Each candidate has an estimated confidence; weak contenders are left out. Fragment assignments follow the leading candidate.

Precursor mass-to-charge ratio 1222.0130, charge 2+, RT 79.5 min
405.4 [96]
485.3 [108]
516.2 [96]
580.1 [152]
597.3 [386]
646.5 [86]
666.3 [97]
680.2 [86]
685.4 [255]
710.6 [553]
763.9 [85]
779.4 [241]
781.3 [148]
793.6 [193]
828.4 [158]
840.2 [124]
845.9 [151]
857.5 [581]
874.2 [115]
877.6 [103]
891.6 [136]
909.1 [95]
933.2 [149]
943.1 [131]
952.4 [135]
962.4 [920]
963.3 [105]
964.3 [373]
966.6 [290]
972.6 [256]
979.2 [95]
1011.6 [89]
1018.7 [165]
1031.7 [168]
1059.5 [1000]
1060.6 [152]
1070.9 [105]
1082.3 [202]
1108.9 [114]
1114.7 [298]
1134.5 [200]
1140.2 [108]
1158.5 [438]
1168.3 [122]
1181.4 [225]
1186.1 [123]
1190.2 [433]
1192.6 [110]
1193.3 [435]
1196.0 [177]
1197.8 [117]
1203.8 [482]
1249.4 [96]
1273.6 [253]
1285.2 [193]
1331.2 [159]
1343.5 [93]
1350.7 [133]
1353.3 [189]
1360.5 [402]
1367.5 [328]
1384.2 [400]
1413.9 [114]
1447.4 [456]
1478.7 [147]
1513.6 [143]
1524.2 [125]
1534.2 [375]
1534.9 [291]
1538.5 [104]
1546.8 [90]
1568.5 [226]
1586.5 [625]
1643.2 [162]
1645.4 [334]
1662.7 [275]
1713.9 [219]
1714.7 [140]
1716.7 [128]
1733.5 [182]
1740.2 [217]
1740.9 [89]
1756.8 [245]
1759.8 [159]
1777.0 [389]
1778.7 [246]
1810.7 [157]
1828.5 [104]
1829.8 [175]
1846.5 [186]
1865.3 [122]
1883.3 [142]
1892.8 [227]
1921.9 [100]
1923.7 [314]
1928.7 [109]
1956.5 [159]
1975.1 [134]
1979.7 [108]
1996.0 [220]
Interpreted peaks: y(4) 597.3; y(5) +L 710.6; y(6) +F 857.5; y(7) +D 972.6; y(8) +S 1059.5; y(9) +V 1158.5; y(10) +D 1273.6; y(11) +S 1360.5; y(12) +S 1447.4; y(13) +S 1534.9; y(14) +Q 1662.7; y(16) +DD 1892.8; y(19)(2+) +GFM 1114.7; b(6) 666.3; b(7) +D 781.3; b(8) +Q 909.1; b(15) 1586.5; b(16) +F 1733.5; y(11)-NH3 1343.5; y(15)-H2O 1759.8; b(9)-NH3 979.2; b(13)-NH3 1367.5; b(15)-H2O 1568.5; b(16)-NH3 1716.7; b(17)-NH3 1829.8; y(8)+i 1060.6
Candidates, best first:
1. TNGFMDDQSSSDVSDFLQFM(+15.99)R: 0.99
Modifications: oxidation on M20
Formula: C102H151N27O39S2
Precursor mass error: +0.4 ppm
Bonds covered: 14 of 20
Protein match: Uncharacterized protein (NPIL_72661, A0A8X6MMH5)
Position in protein: 856-876
Organism: Nephila pilipes
Measured neutral mass: 2442.011 Da

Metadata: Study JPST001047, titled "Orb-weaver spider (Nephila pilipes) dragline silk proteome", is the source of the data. The sample was obtained from Nephila pilipes. Sample details: material: dragline silk. The peptides result from digestion with trypsin. The instrument in this experiment was LTQ Orbitrap. Fragment tolerance: 0.5 m/z.